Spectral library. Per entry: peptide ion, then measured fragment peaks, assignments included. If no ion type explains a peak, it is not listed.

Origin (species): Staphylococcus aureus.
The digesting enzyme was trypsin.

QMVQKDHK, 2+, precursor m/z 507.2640
72.082 <0.59> imm(V)
84.045 <0.18> imm(Q-17)
84.081 <0.74> imm(K-17)
101.071 <0.40> a1
110.072 <0.35> imm(H)
129.103 <0.59> y1-18
130.087 <0.23> y1-17
147.113 <0.50> y1
232.111 <0.29> a2
242.096 <0.23> b2-18
260.106 <0.24> b2
266.162 <0.39> y2-18
284.172 <1.00> y2
341.164 <0.16> b3-18
342.148 <0.15> b3-17
359.174 <0.15> b3
381.187 <0.16> y3-18
399.198 <0.20> y3
425.205 <0.22> b7-18^2
498.263 <0.86> p-18^2
498.754 <0.89> p-17^2
527.296 <0.24> y4
637.342 <0.17> y5-18
638.328 <0.20> y5-17
655.350 <0.20> y5
712.344 <0.20> b6-18
713.334 <0.27> b6-17
754.420 <0.35> y6
Confidence: high, 99%